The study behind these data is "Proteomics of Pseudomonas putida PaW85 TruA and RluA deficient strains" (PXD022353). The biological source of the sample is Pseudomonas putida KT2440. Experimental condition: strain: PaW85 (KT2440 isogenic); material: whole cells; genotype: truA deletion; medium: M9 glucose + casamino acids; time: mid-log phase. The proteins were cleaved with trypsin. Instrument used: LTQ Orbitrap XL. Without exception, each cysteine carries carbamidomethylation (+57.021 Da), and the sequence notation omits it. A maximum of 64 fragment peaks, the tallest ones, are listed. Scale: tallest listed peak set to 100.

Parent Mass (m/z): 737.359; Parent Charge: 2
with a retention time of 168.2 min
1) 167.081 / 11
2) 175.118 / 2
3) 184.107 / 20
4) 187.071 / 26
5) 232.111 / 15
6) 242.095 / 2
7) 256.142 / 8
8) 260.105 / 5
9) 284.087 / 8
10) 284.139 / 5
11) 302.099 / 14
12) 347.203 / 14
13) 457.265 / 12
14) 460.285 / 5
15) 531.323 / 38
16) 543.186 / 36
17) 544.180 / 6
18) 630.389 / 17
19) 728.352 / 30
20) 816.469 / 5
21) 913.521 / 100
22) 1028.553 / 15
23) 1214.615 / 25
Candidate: QMGEDPWVAITAR
Probability: 0.99
Competing matches: n/a
Modifications: none | Chemical formula: C64H100N18O20S | Theoretical neutral mass: 1472.7082 Da | Share of listed intensity explained: 91% | Cleavages seen: 9 of 12 | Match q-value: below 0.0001 | Protein match: 30S ribosomal protein S1 (rpsA, Q88M03) | Location: 279-291 | Neutral mass: 1472.703 Da | Residues whose order the peaks leave open: Q1-M2, G3-E4, T11-A12
Fragment assignments: 913.521 [y8], 531.323 [y5], 543.186 [b5-H2O], 728.352 [precursor-H2O++], 187.071 [internal GE], 1214.615 [y11], 630.389 [y6], 232.111 [a2], 1028.553 [y9], 302.099 [internal GED], 347.203 [y3], 457.265 [y8++], 256.142 [internal PW-CO], 284.087 [internal GED-H2O], 460.285 [y4], 816.469 [y7], 284.139 [internal PW], 260.105 [b2], 242.095 [b2-H2O], 175.118 [y1]